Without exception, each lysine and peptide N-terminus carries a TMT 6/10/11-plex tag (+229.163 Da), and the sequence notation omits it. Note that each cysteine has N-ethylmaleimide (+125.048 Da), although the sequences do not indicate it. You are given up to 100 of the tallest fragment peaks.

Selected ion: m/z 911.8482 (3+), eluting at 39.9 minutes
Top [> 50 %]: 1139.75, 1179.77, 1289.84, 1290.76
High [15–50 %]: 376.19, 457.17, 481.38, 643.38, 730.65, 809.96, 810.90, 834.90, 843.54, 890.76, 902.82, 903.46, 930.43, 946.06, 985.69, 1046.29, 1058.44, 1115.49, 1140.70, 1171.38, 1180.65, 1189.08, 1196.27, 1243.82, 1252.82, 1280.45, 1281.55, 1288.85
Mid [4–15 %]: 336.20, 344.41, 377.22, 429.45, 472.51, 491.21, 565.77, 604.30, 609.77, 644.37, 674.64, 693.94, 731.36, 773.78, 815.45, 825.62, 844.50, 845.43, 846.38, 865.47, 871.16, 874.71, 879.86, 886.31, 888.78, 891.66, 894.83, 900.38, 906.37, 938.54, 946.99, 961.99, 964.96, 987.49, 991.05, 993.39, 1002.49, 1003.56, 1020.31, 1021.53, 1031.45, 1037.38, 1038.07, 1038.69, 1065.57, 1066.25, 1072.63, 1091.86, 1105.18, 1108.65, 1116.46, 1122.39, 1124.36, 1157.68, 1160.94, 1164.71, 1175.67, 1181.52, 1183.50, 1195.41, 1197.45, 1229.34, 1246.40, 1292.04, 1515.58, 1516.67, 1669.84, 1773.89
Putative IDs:
1. NLWSLSGQGTNQQEKLDK: 0.99
Elemental formula: C111[13C]12H200N29[15N]3O37
Error: +5.9 ppm
Intensity explained: 31%
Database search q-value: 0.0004
Protein: Protein mono-ADP-ribosyltransferase PARP9 (Parp9, Q8CAS9)
Residues: 626-643
Stretches of unproven order: N1-L2, G9-Q12, Q13-E14
Assignments: y1 376.19 | y1 iso1 377.22 | b2 457.17 | y4++ 481.38 | y2 491.21 | y3 604.30 | y6++ 609.77 | b3 643.38 | y10++ 809.96 | a5 815.45 | b5 843.54 | b5 iso1 844.50 | y12++ 902.82 | b6 930.43 | y13++ 946.06 | b7 987.49 | y14++ 1002.49 | y15++ 1046.29 | b15++ 1065.57 | y5-H2O 1072.63 | b8 1115.49 | b8 iso1 1116.46 | b16++ 1122.39 | b17++ 1179.77 | b12 1515.58

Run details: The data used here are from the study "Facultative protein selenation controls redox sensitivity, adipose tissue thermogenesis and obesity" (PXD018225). The sample analysed here came from Mus musculus. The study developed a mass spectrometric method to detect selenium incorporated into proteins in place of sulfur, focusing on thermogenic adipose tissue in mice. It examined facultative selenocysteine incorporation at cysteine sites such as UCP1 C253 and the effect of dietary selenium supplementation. Proteins were proteolysed with trypsin. MS/MS on LTQ Orbitrap Velos, fragmentation by CID. Low-resolution MS/MS; allow 0.5 m/z on fragment masses.